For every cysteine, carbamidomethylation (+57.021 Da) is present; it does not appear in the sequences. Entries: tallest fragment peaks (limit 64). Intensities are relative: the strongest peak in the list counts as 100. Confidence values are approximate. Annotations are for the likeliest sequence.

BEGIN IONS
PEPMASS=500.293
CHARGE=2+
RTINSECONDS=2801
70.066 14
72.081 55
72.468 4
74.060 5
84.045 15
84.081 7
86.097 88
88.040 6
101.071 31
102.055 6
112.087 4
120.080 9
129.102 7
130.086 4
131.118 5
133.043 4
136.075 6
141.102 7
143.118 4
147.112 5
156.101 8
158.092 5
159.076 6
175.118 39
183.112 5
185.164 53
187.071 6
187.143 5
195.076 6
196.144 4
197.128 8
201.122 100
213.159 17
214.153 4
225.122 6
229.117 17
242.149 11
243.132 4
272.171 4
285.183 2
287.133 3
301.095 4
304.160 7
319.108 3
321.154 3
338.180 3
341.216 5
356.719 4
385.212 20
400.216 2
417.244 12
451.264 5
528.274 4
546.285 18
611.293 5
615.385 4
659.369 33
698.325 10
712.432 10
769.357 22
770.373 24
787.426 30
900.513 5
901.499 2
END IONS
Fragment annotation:
ion	m/z
y1 +R	175.118
y2 +E	304.160
y3 +I	417.244
y4 +E	546.285
y5 +L	659.369
y6 +Q	787.426
y7 +L	900.513
b2 +VL	213.159
b3 +Q	341.216
y1-NH3	158.092
y2-NH3	287.133
y3-NH3	400.216
y4-H2O	528.274
y6-H2O++	385.212
a2	185.164
internal LQ-CO	214.153
internal LE-H2O	225.122
internal LQ	242.149
internal LE	243.132
imm. V	72.081
imm. E-H2O	84.045
imm. L/I	86.097
imm. Q	101.071
imm. E	102.055
imm. R-NH3	112.087
Peptide matches: {"VLQLEIER": 0.99}
Elemental formula: C44H78N12O14 | Theoretical neutral mass: 998.5760 Da | Cleavages seen: 7 of 7 | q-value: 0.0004 | From protein: Chaperone protein ClpB (clpB, A0A0K2GCG7) | Location: 418-425 | Order not fixed by the main ion series: none
Probable co-eluting peptide: DIASCLYR [z=2] - b2 229.117, y2 338.180, y3 451.264, y4 611.293, y5 698.325, y6 769.357

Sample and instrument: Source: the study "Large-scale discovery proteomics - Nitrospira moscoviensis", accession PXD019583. The biological source of the sample is Nitrospira moscoviensis. Recorded for this sample: run type: fraction series; strain: M-1; genome: NZ_CP011801.1; material: cells; medium: NOB mineral salts medium with nitrite; setting: membrane bioreactor, steady state; extract: soluble protein fraction, high pH reversed-phase fractionated; fraction: high pH fraction 3. Digest: trypsin. What were the spectra measured on? Q Exactive.